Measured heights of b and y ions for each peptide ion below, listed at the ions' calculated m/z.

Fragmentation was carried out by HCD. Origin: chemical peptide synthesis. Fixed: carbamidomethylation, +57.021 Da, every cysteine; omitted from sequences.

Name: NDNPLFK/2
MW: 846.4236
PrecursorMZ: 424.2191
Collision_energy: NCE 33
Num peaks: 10
147.113 47 y1+
230.077 38 b2+
252.663 6 y4++
294.181 100 y2+
344.120 7 b3+
407.265 18 y3+
441.173 2 b4+
504.318 86 y4+
618.361 20 y5+
733.388 18 y6+

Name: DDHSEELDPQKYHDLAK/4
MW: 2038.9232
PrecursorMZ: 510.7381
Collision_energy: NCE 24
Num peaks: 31
147.113 4 y1+
231.061 1 b2+
292.601 1 b5++
331.234 2 y3+
357.122 5 b6++
367.201 56 y9+++
368.120 3 b3+
405.544 9 y10+++
413.664 4 b7++
437.743 2 y7++
443.238 10 y11+++
446.261 4 y4+
455.152 1 b4+
471.178 12 b8++
486.253 5 y12+++
532.230 1 b13+++
550.298 100 y9++
558.277 6 y14+++
570.573 2 b14+++
583.320 1 y5+
584.195 7 b5+
603.964 5 y15+++
607.812 31 y10++
631.947 3 b16+++
664.354 11 y11++
713.237 36 b6+
728.875 3 y12++
746.383 3 y6+
826.321 8 b7+
874.478 2 y7+
941.348 16 b8+

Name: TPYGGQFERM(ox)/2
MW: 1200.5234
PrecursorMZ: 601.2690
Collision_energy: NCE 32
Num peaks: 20
166.053 6 y1+
199.108 37 b2+
322.154 9 y2+
362.171 13 b3+
419.193 6 b4+
451.197 8 y3+
476.214 2 b5+
502.219 11 y8++
518.746 29 b9++
550.745 67 y9++
598.265 19 y4+
604.273 2 b6+
726.324 7 y5+
751.341 2 b7+
783.345 21 y6+
840.367 100 y7+
880.384 2 b8+
1003.430 58 y8+
1036.485 7 b9+
1100.483 5 y9+

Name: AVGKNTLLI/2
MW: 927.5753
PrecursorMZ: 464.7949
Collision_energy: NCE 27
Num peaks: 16
132.102 53 y1+
171.113 24 b2+
228.134 1 b3+
245.186 45 y2+
286.164 3 b6++
342.706 9 b7++
356.229 2 b4+
399.248 2 b8++
429.276 2 y8++
470.272 3 b5+
571.320 31 b6+
684.404 100 b7+
701.456 2 y6+
758.477 50 y7+
797.488 42 b8+
857.545 2 y8+

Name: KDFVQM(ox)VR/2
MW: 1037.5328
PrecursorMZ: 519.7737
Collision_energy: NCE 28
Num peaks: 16
175.119 14 y1+
244.129 34 b2+
274.187 6 y2+
324.679 1 y5++
383.184 1 b6++
391.198 15 b3+
398.213 3 y6++
421.223 11 y3+
490.266 11 b4+
549.281 50 y4+
618.325 3 b5+
648.350 33 y5+
765.360 3 b6+
795.418 64 y6+
864.428 4 b7+
910.445 100 y7+